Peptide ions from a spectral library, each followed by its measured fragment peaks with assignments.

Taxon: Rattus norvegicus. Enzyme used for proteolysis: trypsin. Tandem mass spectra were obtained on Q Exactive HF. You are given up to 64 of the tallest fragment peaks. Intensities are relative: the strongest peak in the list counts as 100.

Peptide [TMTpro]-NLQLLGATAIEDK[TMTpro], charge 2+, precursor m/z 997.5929
110.071:5 120.081:6 136.076:2 138.055:4 175.119:2 204.087:2 230.170:9 232.177:4 233.180:7 305.215:10 [cleaved tag]
323.225:9 348.257:2 388.289:5 391.263:3 [a1] 419.258:21 [b1] 440.283:2 451.320:29 [y1] 504.348:6 [a2] 508.342:3 532.342:15 [b2]
549.368:2 566.347:13 [y2] 632.406:5 [a3] 660.401:39 [b3] 667.873:2 677.378:2 [y3-H2O] 695.390:18 [y3] 745.490:6 [a4] 773.485:42 [b4] 808.474:12 [y4]
858.573:4 [a5] 879.512:12 [y5] 886.569:31 [b5] 943.590:14 [b6] 948.482:2 980.559:15 [y6] 986.634:2 [a7] 1014.628:15 [b7] 1051.597:8 [y7] 1090.609:2 [y8-H2O]
1097.665:3 [b8-H2O] 1108.618:35 [y8] 1115.676:10 [b8] 1168.702:6 [b9-H2O] 1186.714:8 [b9] 1197.680:2 1203.691:2 [y9-H2O] 1221.703:18 [y9] 1299.798:9 [b10] 1334.787:12 [y10]
1428.840:5 [b11] 1445.824:3 [y11-NH3] 1462.847:5 [y11] 1543.868:9 [b12] 1575.928:4 [y12] 1689.970:3 1746.946:2 1763.008:3 1816.028:6 1820.039:7
1834.045:37 1838.058:24 1977.163:14 1994.179:100 [precursor]
Certainty: 99%